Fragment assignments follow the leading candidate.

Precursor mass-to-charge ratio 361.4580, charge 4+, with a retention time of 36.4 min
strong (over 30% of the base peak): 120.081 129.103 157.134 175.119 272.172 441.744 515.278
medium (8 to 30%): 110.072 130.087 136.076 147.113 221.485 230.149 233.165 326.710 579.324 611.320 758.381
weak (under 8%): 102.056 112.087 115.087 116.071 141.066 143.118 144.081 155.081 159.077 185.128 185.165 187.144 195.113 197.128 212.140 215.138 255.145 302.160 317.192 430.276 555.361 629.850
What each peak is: y2 at 272.172, immonium F at 120.081, a2 at 157.134, y1 at 175.119, y8^2 at 515.278, y7^2 at 441.744, y9^2 at 579.324, int(PERVE) at 611.320, int(TK) at 230.149, b2 at 185.128, y2-NH3 at 255.145, immonium R-NH3 at 112.087, y10^2 at 629.850, int(LT-CO) at 187.144, int(LT) at 215.138, int(TK-H2O) at 212.140, immonium E at 102.056, int(LT-H2O) at 197.128
Best match: ALTKFPERVEPR
Confidence: very strong
PTMs: none | Elemental formula: C65H107N19O18 | Share of listed intensity explained: 57% | Backbone bonds with an ion: 6 of 11 | Source protein: Small subunit processome component 20 homolog (UTP20, O75691) | Residues: 827-838 | Taxon: Homo sapiens | Observed mass: 1441.803 Da | Order not fixed by the main ion series: A1-L2, P6-E10

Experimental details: Material from Homo sapiens was analysed. Recorded for this sample: material: colon tissue; method: LC-MS/MS, Q Exactive HF. Digestion: trypsin. Precursors were fragmented using HCD.